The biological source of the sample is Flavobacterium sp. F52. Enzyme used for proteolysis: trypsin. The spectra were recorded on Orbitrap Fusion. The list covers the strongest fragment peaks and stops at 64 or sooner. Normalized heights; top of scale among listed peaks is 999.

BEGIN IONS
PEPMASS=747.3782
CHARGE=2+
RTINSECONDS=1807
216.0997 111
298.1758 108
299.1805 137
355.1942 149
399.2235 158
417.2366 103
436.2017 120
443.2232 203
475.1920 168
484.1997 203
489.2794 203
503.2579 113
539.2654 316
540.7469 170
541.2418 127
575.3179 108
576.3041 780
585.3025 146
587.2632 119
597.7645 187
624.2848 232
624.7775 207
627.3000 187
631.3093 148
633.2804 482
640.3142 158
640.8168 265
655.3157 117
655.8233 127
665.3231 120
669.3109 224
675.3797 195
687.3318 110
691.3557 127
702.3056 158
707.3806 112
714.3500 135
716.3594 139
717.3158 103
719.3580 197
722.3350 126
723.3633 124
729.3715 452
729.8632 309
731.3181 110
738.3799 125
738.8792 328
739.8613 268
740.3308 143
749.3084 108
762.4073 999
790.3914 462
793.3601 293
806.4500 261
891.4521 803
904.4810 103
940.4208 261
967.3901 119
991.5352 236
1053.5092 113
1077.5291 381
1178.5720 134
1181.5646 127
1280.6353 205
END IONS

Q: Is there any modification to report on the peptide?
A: Negative.

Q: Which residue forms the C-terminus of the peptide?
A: Arginine, written R.

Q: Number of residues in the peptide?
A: It contains 13 residues.

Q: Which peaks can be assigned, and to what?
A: b3-H2O at 298.1758 | b4-H2O at 399.2235 | b4 at 417.2366 | y4 at 489.2794 | y9^2+ at 539.2654 | y5 at 576.3041 | b5-H2O at 585.3025 | y11-H2O^2+ at 631.3093 | y11^2+ at 640.3142 | y6 at 675.3797 | b6-H2O at 714.3500 | parent-H2O^2+ at 738.3799 | parent-NH3^2+ at 738.8792 | y7 at 762.4073 | y8 at 891.4521 | y9 at 1077.5291 | y10 at 1178.5720

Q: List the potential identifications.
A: LTTTWESVSSINR
Probability correct: 99%

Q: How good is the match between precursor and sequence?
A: The theoretical value, m/z 747.3834, yields a relative error of -6.9 ppm.

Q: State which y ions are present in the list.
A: y4, y5, y6, y7, y8, y9, y10 and y11.

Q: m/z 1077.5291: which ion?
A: The peak at m/z 1077.5291 comes from y9, that is, the last 9 residues (WESVSSINR), charge 1+.

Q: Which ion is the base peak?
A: The signal at m/z 762.4073 is annotated y7: the last 7 residues (SVSSINR), charge 1+.